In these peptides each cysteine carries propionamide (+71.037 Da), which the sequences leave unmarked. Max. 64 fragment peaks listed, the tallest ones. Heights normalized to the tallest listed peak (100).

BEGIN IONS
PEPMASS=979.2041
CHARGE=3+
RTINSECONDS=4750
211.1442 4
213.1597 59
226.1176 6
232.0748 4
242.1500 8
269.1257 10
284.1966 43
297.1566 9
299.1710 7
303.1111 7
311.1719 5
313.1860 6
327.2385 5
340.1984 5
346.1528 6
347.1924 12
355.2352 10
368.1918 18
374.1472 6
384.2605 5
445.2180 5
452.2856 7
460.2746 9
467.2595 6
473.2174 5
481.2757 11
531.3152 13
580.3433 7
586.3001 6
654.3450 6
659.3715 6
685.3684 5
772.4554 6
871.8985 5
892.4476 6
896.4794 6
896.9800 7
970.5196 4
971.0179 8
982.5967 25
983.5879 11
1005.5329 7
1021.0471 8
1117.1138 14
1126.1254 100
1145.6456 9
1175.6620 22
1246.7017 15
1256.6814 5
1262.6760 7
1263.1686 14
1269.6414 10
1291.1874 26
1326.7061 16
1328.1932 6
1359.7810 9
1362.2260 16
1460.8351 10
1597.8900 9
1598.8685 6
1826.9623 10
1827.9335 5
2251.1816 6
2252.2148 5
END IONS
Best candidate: IVAAGCVPLTLGGDHTITYPILQAIAEK
Estimated probability: 0.99
Runners-up: none in contention
PTMs: only the fixed ones
Calculated mass: 2934.5889 Da
Explained intensity: 74%
Bonds covered: 20 of 27
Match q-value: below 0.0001
Source protein: Guanidino acid hydrolase, mitochondrial (AGMAT, A0A3Q1N858)
Protein positions: 157-184
Organism: Bos taurus
Measured neutral mass: 2934.590 Da
Order not fixed by the main ion series: I1-V2, P8-L9, G12-D14, P20-I21, A26-K28
Fragment matches: 211.14 (internal PL), 213.16 (b2+), 232.07 (internal GC), 242.15 (internal LQ), 284.20 (b3+), 299.17 (internal VAAG), 303.11 (internal AGC), 313.19 (internal LQA), 327.24 (a4+), 347.19 (y3+), 355.24 (b4+), 374.15 (internal AAGC), 452.29 (internal PILQ), 460.27 (y4+), 531.32 (y5+), 586.30 (b6+), 659.37 (y6+), 685.37 (b7+), 772.46 (y7+), 970.52 (y18++), 971.02 (y18++ 13C), 982.60 (y9+), 1021.05 (y19++), 1117.11 (y21-H2O++), 1126.13 (y21++), 1145.65 (y10+), 1175.66 (y22++), 1246.70 (y11+), 1262.68 (y23++), 1263.17 (y23++ 13C), 1291.19 (y24++), 1326.71 (y25++), 1359.78 (y12+), 1362.23 (y26++), 1460.84 (y13+), 1597.89 (y14+), 1826.96 (y17+)

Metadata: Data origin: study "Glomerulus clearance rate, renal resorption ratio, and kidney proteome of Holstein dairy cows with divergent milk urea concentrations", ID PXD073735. Origin (species): Bos taurus. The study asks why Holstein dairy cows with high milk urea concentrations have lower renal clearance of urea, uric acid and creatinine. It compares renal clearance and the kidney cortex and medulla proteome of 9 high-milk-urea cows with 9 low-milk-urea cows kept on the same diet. Experimental condition: strain: German Holstein; material: kidney cortex and medulla; medium: total mixed ration, 15% crude protein. enzyme=trypsin. Acquired on Q Exactive HF.